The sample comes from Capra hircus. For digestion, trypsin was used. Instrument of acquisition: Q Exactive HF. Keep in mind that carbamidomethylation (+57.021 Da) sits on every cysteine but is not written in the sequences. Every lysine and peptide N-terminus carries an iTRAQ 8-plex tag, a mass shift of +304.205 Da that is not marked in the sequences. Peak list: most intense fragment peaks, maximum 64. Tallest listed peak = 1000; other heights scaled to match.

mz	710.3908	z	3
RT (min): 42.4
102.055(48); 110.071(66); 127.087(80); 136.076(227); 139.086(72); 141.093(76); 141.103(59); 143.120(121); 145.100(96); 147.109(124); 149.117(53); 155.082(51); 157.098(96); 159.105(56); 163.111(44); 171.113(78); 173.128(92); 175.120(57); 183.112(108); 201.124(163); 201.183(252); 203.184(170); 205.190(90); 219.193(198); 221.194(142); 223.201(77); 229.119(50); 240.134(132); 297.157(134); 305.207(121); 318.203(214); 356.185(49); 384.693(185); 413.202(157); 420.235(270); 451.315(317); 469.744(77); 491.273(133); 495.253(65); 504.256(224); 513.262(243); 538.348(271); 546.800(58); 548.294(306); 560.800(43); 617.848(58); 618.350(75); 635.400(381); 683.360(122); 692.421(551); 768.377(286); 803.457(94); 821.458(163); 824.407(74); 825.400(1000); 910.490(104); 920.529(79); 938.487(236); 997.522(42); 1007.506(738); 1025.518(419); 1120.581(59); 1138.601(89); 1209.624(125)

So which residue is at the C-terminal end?
Lysine [K].

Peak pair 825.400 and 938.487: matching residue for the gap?
The step is 113.087; leucine or isoleucine (L/I) has residue mass 113.084 and matches it.

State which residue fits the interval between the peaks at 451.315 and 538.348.
Gap: 87.033 | Match: serine (S) | Residue mass: 87.032

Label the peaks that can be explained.
451.315 [y1], 538.348 [y2], 635.400 [y3], 318.203 [y3(2+)], 692.421 [y4], 821.458 [y5], 920.529 [y6], 420.235 [b1], 491.273 [b2], 548.294 [b3], 768.377 [b5], 825.400 [b6], 938.487 [b7], 1025.518 [b8], 1138.601 [b9], 1209.624 [b10], 803.457 [y5-H2O], 1007.506 [b8-H2O], 1120.581 [b9-H2O], 910.490 [a7], 997.522 [a8], 127.087 [internal GP-CO], 155.082 [internal GP], 171.113 [internal GI], 173.128 [internal IS-CO], 183.112 [internal IS-H2O], 201.124 [internal IS], 229.119 [internal VE], 102.055 [Imm-E], 136.076 [Imm-Y]

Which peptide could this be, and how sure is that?
* DAGYGGISLAVEGPSK - 0.99